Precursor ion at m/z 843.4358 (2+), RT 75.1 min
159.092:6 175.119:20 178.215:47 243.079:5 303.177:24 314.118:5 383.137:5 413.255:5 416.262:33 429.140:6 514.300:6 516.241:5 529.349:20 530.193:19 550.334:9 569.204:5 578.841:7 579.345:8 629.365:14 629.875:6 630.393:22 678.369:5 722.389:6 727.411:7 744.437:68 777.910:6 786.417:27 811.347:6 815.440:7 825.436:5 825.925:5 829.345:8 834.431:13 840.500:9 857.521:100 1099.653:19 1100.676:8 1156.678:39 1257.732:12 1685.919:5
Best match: (-17.03)-QMADTGK(+114.04)LNTLLQR
Probability: 0.99
Other contenders: none found
Modifications: cyclisation to pyroglutamate on the N-terminus and a diglycine remnant of ubiquitin on K7 | Calculated mass: 1684.8567 Da | Precursor mass error: +0.2 ppm | Matched intensity: 79% | Cleavages seen: 12 of 13 | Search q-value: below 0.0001 | Protein match: Heterogeneous nuclear ribonucleoprotein U (HNRNPU, Q00839) | Taxon: Homo sapiens | Order taken from the database: Q1-M2
Ions assigned:
mz,ion
175.119,y1
243.079,b2
303.177,y2
314.118,b3
416.262,y3
429.140,b4
514.300,internal TGK(+114.04)L
516.241,internal DTGK(+114.04)
529.349,y4
530.193,b5
550.334,y8²⁺
569.204,b6-H2O
578.841,y9²⁺
579.345,y9²⁺+i
629.365,y10²⁺
630.393,y5
678.369,y11-NH3²⁺
722.389,y12²⁺
727.411,y6-NH3
744.437,y6
811.347,b7-H2O
829.345,b7
834.431,prec-H2O²⁺
840.500,y7-NH3
857.521,y7
1099.653,y8
1156.678,y9
1257.732,y10

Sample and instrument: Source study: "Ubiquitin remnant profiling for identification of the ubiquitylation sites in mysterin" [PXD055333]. Source organism: Homo sapiens. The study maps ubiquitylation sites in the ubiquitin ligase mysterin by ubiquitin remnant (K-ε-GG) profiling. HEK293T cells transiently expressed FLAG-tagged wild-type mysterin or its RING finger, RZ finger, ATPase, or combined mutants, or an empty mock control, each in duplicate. The sample: strain: HEK293T; material: cells; genotype: mysterin RING finger and RZ finger mutant (H4014N/H4509A) overexpression; extract: K-ε-GG ubiquitin remnant peptide enrichment. The proteins had been digested by trypsin. The instrument in this experiment was Orbitrap Fusion Lumos; ions were fragmented by HCD.